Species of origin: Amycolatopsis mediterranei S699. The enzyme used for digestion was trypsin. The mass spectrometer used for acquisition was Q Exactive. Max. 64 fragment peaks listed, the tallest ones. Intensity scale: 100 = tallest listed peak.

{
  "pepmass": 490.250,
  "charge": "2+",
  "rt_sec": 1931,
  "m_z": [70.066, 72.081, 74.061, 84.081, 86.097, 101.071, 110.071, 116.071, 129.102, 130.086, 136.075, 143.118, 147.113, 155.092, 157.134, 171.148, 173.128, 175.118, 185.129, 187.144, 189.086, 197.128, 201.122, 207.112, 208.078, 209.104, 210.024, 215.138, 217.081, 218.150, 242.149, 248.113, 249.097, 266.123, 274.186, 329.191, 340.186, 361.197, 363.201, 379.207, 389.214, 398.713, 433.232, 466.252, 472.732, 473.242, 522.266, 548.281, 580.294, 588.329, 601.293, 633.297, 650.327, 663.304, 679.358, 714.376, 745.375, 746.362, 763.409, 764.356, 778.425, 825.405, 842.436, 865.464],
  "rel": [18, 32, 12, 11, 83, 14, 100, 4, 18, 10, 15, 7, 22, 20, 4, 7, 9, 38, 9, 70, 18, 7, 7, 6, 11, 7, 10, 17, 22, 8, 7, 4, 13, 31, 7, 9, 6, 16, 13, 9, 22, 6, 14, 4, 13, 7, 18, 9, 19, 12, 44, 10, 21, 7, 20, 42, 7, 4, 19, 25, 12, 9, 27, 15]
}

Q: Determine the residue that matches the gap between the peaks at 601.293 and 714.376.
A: The match is leucine or isoleucine (L/I): gap 113.083, residue mass 113.084.

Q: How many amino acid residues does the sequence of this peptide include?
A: The peptide is 8 residues long.

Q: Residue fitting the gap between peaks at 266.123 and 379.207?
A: The step is 113.084; leucine or isoleucine (L/I) has residue mass 113.084 and matches it.

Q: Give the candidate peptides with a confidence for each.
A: HQLPDVDR (near certain)

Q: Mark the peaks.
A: {"immonium P": 70.066, "immonium V": 72.081, "immonium L/I": 86.097, "immonium Q": 101.071, "immonium H": 110.071, "y1": 175.118, "internal QL": 242.149, "b2-H2O": 248.113, "b2-NH3": 249.097, "b2": 266.123, "b3-H2O": 361.197, "b3": 379.207, "y3": 389.214, "y5": 601.293, "y6": 714.376, "y7-NH3": 825.405, "y7": 842.436}

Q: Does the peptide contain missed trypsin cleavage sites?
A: The peptide contains none.